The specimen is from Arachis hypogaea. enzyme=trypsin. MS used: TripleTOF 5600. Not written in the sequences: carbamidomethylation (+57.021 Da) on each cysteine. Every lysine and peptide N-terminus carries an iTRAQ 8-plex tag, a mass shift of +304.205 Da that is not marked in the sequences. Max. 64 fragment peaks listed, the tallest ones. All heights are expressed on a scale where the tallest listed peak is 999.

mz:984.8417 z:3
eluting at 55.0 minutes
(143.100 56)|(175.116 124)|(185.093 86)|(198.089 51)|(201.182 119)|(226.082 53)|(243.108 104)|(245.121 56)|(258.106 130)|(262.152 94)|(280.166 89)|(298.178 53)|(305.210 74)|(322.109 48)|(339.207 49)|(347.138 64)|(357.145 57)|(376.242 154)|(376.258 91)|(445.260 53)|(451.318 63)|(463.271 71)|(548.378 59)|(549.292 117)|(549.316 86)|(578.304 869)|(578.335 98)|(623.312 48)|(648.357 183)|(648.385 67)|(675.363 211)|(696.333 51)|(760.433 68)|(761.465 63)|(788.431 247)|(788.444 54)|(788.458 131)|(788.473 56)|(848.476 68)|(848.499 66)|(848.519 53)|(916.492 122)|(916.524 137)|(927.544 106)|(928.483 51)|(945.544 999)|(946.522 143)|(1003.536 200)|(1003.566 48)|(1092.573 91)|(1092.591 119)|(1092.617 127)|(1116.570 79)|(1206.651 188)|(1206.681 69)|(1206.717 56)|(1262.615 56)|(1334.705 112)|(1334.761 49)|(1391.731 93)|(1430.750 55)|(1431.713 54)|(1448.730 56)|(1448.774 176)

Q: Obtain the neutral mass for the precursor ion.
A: The neutral mass is 2951.503 Da, from (m/z − 1.00728) × 3.

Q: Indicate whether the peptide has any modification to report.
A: Modifications to report: none.

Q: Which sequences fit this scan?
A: ASDPLQSMQEINQNFPSIVSSLSR (prob. 0.99)

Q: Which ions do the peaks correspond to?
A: {"175.116": "y_1", "262.152": "y_2", "549.292": "y_5", "648.357": "y_6", "761.465": "y_7", "848.476": "y_8", "945.544": "y_9", "1092.617": "y_10", "1206.651": "y_11", "1334.705": "y_12", "1448.730": "y_13", "376.242": "b_1", "578.304": "b_3", "675.363": "b_4", "788.444": "b_5", "916.492": "b_6", "1003.536": "b_7", "1262.615": "b_9", "245.121": "y_2-NH3", "927.544": "y_9-H2O", "1430.750": "y_13-H2O", "1431.713": "y_13-NH3", "1116.570": "b_8-H2O", "185.093": "internal-PS", "243.108": "internal-NQ", "258.106": "internal-QE", "347.138": "internal-QSM", "305.210": "intact tag"}

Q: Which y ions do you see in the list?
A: y1, y2, y5, y6, y7, y8, y9, y10, y11, y12 and y13.